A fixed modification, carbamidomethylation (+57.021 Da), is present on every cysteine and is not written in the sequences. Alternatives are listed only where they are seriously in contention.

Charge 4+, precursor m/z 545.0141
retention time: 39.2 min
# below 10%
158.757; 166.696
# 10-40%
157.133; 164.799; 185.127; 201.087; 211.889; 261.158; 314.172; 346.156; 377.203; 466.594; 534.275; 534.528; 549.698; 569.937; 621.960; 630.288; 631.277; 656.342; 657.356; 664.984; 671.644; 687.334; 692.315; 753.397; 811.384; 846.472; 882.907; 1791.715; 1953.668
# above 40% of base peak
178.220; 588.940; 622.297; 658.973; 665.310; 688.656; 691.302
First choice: LAEVGSHEK(+114.04)VGQHPCCVR (90%)
Monoisotopic mass: 2176.0266 Da
Intensity explained: 38%
Bonds covered: 6 of 17
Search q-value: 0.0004
Measured neutral mass: 2176.027 Da
Order not shown by the fragments: S6-H13, P14-R18
Matched peaks:
| m/z | ion |
|---|---|
| 688.656 | y17+++ |
| 691.302 | y5 |
| 588.940 | y14+++ |
| 664.984 | y16+++ |
| 157.133 | a2 |
| 882.907 | y14++ |
| 346.156 | y5++ |
| 185.127 | b2 |
| 314.172 | b3 |
| 621.960 | y15+++ |
| 569.937 | y13+++ |

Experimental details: In terms of species, the sample is from Homo sapiens. Recorded for this sample: strain: HEK293T; material: cells; genotype: mysterin RING finger mutant (H4014N) overexpression; extract: K-ε-GG ubiquitin remnant peptide enrichment. Proteins were proteolysed with trypsin. Setup: Orbitrap Fusion Lumos, HCD.